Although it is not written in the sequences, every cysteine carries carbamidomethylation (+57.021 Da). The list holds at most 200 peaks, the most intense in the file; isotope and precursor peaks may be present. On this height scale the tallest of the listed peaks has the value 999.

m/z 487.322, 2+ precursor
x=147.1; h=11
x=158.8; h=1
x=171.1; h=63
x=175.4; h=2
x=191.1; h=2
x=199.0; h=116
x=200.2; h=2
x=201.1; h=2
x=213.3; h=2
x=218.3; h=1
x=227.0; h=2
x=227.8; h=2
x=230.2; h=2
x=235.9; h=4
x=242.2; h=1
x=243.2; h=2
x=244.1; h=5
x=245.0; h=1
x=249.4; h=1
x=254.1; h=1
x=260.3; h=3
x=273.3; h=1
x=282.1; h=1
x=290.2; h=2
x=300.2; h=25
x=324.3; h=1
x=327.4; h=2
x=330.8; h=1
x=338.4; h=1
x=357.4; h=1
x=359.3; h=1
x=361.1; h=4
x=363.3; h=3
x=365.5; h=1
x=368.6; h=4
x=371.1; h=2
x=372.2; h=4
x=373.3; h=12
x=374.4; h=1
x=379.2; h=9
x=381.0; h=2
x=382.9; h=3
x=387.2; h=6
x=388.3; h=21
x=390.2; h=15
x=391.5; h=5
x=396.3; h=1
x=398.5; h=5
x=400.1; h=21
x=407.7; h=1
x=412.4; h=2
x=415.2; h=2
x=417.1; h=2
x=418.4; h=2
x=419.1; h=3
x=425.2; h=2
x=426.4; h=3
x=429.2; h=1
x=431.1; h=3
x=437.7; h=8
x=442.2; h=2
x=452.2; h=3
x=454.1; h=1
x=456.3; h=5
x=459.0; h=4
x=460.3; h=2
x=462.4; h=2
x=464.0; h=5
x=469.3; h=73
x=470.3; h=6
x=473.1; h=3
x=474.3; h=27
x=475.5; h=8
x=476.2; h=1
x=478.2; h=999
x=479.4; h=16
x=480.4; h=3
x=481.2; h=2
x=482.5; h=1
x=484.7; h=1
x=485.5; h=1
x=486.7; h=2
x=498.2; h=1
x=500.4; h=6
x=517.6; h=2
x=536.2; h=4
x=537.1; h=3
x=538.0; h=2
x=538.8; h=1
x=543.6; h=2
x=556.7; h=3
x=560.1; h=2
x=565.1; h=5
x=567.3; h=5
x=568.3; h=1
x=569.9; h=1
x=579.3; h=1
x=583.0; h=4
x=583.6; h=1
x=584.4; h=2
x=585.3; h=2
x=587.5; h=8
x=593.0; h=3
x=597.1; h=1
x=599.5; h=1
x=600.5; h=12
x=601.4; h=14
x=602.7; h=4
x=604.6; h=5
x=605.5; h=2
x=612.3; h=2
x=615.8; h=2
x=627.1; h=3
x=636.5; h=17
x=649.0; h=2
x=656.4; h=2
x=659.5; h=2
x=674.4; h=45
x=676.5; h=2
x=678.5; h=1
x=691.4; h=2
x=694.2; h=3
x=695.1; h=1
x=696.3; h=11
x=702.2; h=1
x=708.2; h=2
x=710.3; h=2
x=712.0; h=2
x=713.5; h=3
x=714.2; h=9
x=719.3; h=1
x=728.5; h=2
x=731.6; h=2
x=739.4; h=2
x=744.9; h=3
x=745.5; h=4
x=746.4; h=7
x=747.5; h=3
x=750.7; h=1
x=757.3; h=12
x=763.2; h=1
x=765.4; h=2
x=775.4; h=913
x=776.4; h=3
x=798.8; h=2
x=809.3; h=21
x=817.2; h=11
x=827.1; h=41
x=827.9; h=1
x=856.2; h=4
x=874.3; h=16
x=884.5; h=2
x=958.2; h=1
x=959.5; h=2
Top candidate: VVTSLTLLK
Confidence: firm, 99%
Elemental formula: C45H84N10O13
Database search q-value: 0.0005
From protein: Proteasome subunit beta (OsPBB1, Q9LST8)
Residues: 114-122
Protein's organism: Oryza sativa
Precursor neutral mass: 972.629 Da
Fragment ions: a2 = 171.1; b2 = 199.0; b3 = 300.2; y7²⁺ = 388.3; y4 = 474.3; p-H2O²⁺ = 478.2; y6 = 674.4; y7 = 775.4; y7 isotope = 776.4; b8-H2O = 809.3

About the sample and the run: The material is from Oryza sativa. Tryptic digests of cultured rice cell proteins, optionally fractionated by SCX or IEF; nanoLC-MS/MS on an LTQ Orbitrap hybrid ion trap-orbitrap. Enzyme: trypsin. These spectra were measured on LTQ Orbitrap. Fragment m/z values are accurate only to about 0.5.